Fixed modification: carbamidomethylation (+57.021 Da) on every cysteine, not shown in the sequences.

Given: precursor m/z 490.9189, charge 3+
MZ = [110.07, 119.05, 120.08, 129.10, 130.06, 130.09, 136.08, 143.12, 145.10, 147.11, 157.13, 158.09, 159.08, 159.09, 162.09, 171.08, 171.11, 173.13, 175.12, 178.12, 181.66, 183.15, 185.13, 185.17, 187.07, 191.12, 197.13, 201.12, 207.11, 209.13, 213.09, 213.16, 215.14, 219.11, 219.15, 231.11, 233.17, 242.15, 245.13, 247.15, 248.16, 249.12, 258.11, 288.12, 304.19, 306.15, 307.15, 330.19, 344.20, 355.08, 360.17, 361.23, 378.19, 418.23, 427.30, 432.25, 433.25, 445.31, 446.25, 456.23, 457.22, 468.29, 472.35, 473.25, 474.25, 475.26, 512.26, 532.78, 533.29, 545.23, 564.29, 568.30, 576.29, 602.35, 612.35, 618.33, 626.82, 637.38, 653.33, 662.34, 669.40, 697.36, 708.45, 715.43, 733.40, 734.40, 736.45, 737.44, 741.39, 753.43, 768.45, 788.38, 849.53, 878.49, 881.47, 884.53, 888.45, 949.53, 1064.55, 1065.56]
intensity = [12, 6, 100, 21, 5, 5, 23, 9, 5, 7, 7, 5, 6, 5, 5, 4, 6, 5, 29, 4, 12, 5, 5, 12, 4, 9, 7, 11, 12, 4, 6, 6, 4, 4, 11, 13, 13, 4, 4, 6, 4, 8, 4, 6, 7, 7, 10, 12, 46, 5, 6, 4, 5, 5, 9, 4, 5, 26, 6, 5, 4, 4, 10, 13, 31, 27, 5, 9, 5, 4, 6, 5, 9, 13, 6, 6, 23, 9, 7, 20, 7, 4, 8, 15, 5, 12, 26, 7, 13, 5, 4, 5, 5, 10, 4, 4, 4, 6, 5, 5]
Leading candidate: FSTADAYLKPAMR [confident, 98%]
Modifications: none
Molecular formula: C66H103N17O19S
Calculated mass: 1469.7337 Da
Intensity explained: 34%
Cleavages seen: 9 of 12
Source protein: Uncharacterized GMC-type oxidoreductase Rv1279 (Rv1279, P9WMV5)
Location: 197-209
Protein's organism: Mycobacterium tuberculosis
Order taken from the database: S2-T3, P10-M12
Fragment ions: immonium F 120.08 | immonium Y 136.08 | y1-NH3 158.09 | y1 175.12 | a2 207.11 | int(ADA) 258.11 | y3-NH3 360.17 | y4-NH3 457.22 | y4 474.25 | y8++ 475.26 | y9++ 532.78 | y10++ 568.30 | y5 602.35 | y12-H2O++ 653.33 | y12++ 662.34 | y6 715.43 | y7 878.49 | y8 949.53 | y9 1064.55

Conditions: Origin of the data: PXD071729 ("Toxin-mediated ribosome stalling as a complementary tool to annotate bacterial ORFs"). Sample species: Mycobacterium tuberculosis H37Rv. Peptides were generated by digestion with trypsin. Instrument of acquisition: Orbitrap Eclipse.